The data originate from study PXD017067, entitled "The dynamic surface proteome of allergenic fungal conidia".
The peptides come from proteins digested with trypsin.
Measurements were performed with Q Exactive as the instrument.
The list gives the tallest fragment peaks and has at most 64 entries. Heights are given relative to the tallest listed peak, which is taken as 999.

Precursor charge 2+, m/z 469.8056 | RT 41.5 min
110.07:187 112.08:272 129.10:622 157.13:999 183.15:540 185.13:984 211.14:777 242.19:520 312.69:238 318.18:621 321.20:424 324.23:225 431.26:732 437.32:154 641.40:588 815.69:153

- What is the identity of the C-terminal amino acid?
  N, asparagine.

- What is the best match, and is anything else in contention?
  AILPIIKGN, probability 99%

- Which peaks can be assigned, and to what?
  157.13	a2
183.15	int LP-CO
185.13	b2
211.14	int LP
242.19	int IK
312.69	y6-NH3^2
318.18	y3
321.20	y6^2
324.23	int ILP
431.26	y4
641.40	y6

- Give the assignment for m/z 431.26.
  You are looking at y4 at m/z 431.26, which corresponds to the last 4 residues (IKGN), charge 1+.

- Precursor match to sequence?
  The m/z calculates to 469.8053, so the error is +0.6 ppm.

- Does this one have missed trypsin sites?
  1 altogether: after K7.

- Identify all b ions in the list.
  b2.